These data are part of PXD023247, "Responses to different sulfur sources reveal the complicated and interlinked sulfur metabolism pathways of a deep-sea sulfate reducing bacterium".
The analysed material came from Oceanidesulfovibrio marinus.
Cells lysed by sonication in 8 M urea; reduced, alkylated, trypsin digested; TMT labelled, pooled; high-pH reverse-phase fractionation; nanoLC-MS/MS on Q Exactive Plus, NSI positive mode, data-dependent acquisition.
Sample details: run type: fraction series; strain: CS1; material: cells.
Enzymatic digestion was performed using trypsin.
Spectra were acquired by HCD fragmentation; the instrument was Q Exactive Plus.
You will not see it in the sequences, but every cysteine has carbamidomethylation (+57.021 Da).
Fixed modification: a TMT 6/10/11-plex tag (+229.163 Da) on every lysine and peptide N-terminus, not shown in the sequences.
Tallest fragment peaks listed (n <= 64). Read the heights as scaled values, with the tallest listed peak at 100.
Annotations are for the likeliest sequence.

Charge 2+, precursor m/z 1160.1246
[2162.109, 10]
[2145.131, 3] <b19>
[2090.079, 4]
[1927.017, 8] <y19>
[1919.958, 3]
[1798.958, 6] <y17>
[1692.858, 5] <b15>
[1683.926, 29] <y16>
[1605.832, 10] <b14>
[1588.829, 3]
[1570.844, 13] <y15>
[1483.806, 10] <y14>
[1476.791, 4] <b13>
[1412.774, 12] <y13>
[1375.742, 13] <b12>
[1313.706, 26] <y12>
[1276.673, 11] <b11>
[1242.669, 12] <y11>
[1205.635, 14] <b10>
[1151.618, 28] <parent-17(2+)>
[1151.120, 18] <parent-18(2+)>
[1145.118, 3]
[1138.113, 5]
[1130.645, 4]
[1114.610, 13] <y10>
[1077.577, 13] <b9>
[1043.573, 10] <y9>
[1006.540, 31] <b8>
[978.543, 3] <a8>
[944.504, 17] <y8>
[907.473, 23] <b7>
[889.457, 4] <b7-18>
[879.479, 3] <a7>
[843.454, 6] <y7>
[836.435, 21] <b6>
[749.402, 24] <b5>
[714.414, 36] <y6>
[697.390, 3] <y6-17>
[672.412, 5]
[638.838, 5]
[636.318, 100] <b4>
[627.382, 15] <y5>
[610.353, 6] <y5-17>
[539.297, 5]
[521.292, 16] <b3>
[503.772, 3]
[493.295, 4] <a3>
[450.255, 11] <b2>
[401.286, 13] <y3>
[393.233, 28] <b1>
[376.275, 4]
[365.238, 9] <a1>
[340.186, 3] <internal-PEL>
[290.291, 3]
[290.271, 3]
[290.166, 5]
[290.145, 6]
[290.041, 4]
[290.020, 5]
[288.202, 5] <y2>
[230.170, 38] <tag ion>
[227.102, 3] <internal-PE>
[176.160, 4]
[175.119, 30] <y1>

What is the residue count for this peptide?
Residues: 20.

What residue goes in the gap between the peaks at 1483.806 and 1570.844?
A difference of 87.038 is observed; it matches serine (S), residue mass 87.032.

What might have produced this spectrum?
* YGADLSAVAQAVTESPELLR (prob. 0.99)